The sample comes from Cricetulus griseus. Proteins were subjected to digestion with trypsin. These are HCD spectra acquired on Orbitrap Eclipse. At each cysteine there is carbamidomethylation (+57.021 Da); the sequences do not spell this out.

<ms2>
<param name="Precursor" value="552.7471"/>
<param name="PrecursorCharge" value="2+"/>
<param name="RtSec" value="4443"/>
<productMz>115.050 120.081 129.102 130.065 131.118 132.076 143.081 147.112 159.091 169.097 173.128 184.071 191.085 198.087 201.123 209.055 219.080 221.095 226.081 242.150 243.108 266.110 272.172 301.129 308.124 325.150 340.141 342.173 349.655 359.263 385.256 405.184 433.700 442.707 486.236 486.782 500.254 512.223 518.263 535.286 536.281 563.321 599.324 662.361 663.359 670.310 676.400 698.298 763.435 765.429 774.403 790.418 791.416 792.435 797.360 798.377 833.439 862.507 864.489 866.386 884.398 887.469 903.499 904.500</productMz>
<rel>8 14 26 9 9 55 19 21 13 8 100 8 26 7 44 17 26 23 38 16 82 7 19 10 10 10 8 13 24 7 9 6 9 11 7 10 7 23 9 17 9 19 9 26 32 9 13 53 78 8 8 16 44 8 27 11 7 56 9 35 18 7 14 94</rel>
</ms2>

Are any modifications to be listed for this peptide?
Negative.

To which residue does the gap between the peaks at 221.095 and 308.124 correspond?
The gap comes to 87.029. The residue that fits is serine (S), residue mass 87.032.

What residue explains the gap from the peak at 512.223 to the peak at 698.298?
Gap: 186.075 | Match: tryptophan (W) | Residue mass: 186.079

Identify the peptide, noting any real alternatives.
HYGPGWVSMA (0.98)

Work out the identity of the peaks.
221.095 y_2 +MA; 308.124 y_3 +S; 301.129 b_2 +HY; 512.223 b_5 +GPG; 698.298 b_6 +W; 349.655 b_6^2+; 797.360 b_7 +V; 884.398 b_8 +S; 442.707 b_8^2+; 340.141 b_3-18; 866.386 b_8-18; 433.700 b_8-18^2+; 670.310 a_6; 159.091 imm W

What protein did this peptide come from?
Peptidyl-prolyl cis-trans isomerase (Ppib, G3H533), residues 132 to 141.